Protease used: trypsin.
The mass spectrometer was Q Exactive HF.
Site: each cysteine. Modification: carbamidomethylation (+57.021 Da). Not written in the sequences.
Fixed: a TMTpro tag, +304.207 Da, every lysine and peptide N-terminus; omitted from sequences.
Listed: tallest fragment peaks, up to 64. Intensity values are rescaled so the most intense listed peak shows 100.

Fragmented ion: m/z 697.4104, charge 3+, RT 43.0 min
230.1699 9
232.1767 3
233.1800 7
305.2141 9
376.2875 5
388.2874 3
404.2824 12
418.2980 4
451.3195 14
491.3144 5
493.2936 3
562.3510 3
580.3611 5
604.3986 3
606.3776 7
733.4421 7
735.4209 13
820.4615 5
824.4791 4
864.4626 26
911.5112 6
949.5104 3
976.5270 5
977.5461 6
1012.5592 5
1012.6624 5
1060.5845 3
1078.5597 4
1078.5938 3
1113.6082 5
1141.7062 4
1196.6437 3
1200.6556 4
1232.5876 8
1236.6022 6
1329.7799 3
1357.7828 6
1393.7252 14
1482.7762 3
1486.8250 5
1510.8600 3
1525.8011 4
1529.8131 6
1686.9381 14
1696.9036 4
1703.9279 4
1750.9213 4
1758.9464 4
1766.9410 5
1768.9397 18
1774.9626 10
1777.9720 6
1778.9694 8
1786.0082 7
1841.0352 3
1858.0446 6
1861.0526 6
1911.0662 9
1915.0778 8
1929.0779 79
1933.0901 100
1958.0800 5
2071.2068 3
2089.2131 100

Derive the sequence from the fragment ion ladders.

The precursor ion at m/z 697.4104 carries charge 3+, so its neutral mass is 2089.209 Da.

y series, read from the C-terminus, starting from water plus a proton (19.018):
y1 451.3195: +432.3017 = K(+304.21)
y2 580.3611: +129.0416 = E
y3 1012.6624: +432.3013 = K(+304.21)
y4 1141.7062: +129.0438 = E
y6 1357.7828: +216.0766 = perhaps D + T, or E + S (order unknown)
y7 1486.8250: +129.0422 = E
y9 1686.9381: +200.1131 = perhaps L/I + S, or T + V (order unknown)
From the final y ion to the whole peptide (MH+): 403.28 = V with the terminal +304.21

b fragments, read from the N-terminus, starting with one proton (1.007):
b1 404.2824: +403.2751 = V with the terminal +304.21
b2 491.3144: +87.0320 = S
b3 604.3986: +113.0842 = L/I
b4 733.4421: +129.0435 = E
b6 949.5104: +216.0683 = perhaps D + T, or E + S (order unknown)
b7 1078.5597: +129.0493 = E
b8 1510.8600: +432.3003 = K(+304.21)
Spacing between the final b ion and MH+ minus water: 561.35 = perhaps E + K(+304.21) (order unknown)

The steps fix VSLE[216.0683]EKEK, where a mass stands for residues that they leave open. Any L could be I.

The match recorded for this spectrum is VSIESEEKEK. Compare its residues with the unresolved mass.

- SE: calculated 216.075, observed 216.0683
Peptide mass: 2089.209 Da (calculated).

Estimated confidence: 0.99
Assigned peaks: 305.2141 [intact tag], 376.2875 [a1], 404.2824 [b1], 451.3195 [y1], 491.3144 [b2], 562.3510 [y2-H2O], 580.3611 [y2], 604.3986 [b3], 733.4421 [b4], 949.5104 [b6], 1012.6624 [y3], 1078.5597 [b7], 1141.7062 [y4], 1357.7828 [y6], 1486.8250 [y7], 1510.8600 [b8], 1686.9381 [y9]